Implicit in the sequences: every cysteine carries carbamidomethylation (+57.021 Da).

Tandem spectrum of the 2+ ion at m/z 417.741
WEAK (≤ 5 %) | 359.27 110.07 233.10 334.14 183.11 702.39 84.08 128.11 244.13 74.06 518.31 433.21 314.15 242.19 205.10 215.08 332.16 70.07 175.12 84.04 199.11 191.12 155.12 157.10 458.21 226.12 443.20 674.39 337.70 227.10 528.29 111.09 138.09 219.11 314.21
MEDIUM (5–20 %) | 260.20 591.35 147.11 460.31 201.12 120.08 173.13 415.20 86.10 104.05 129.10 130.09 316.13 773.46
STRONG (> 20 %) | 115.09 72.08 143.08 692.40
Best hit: (+43.01)-VTMTVLK
Confidence: 0.85
Other contenders: none of these [0.15]
Modifications: carbamylation on the N-terminus
Elemental formula: C36H67N9O11S
Intensity explained: 87%
Bond coverage: 6 of 6
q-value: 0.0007
Protein match: Vitellogenin (NEMVEDRAFT_v1g205229, A7S177)
Position in protein: 613-619
Protein's organism: Nematostella vectensis
Peak annotations:
- imm V, 72.08
- imm T, 74.06
- imm K-NH3, 84.08
- imm L/I, 86.10
- imm M, 104.05
- a1, 115.09
- y1-H2O, 129.10
- y1-NH3, 130.09
- b1, 143.08
- y1, 147.11
- int TV-CO, 173.13
- int TV-H2O, 183.11
- int TV, 201.12
- int TM-CO, 205.10
- int TM-H2O, 215.08
- b2-H2O, 226.12
- int TM, 233.10
- y2-H2O, 242.19
- b2, 244.13
- y2, 260.20
- int MTV-H2O, 314.15
- int TVL, 314.21
- int TMT-H2O, 316.13
- int MTV, 332.16
- int TMT, 334.14
- y6-H2O^2, 337.70
- y3, 359.27
- int TMTV, 433.21
- b4-H2O, 458.21
- y4, 460.31
- y5, 591.35
- y6-H2O, 674.39
- y6, 692.40

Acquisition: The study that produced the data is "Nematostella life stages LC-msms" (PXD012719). Organism: Nematostella vectensis. The enzyme used for digestion was trypsin. The instrument used was Q Exactive. Where isotope peaks gave a fragment's charge, it was converted to its singly charged m/z.